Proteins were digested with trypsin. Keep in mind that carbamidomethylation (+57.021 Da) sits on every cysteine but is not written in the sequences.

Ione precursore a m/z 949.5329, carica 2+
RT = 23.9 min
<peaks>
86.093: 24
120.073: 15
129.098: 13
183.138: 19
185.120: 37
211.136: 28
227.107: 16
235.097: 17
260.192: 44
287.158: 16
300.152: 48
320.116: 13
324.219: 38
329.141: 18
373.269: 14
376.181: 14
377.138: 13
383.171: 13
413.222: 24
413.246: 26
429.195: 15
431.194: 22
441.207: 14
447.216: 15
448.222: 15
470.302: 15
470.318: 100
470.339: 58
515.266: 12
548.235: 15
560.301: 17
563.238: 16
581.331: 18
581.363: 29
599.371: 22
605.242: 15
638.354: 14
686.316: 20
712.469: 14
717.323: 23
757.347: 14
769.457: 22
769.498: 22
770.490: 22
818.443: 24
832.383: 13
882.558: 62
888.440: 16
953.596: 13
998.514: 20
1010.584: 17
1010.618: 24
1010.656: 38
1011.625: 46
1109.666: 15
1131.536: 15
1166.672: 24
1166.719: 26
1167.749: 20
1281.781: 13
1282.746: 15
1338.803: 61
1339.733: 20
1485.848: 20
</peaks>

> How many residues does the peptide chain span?
The peptide has 19 residues.

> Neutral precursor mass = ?
The value is 1897.051 Da, the product of (m/z − 1.00728) and 2.

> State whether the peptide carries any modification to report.
Yes, list deamidation on N7.

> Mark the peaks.
260.192 (y2 +LK) | 470.339 (y4 +PI) | 599.371 (y5 +E) | 712.469 (y6 +L) | 882.558 (y8 +LG) | 953.596 (y9 +A) | 1010.618 (y10 +G) | 1109.666 (y11 +V) | 1166.719 (y12 +G) | 1485.848 (y15 +FGN(+0.98)) | 413.246 (b4) | 560.301 (b5 +F) | 888.440 (b9) | 581.363 (y5-H2O) | 998.514 (b11-H2O) | 300.152 (int(ALD)) | 329.141 (int(GN(+0.98)GV)) | 376.181 (int(LDF)) | 86.093 (imm. L/I)

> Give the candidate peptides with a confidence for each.
* IALDFGN(+0.98)GVGALGLEPILK, probability 90%

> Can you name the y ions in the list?
y2, y4, y5, y6, y8, y9, y10, y11, y12 and y15.

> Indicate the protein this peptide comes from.
Phospho-sugar mutase (AA973_05785, A0A1A9H9J3, Helicobacter pylori), residues 174 to 192 (other genes whose proteins hold it: 33).

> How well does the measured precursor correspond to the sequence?
We calculate m/z 949.5353, so the error is -2.5 ppm.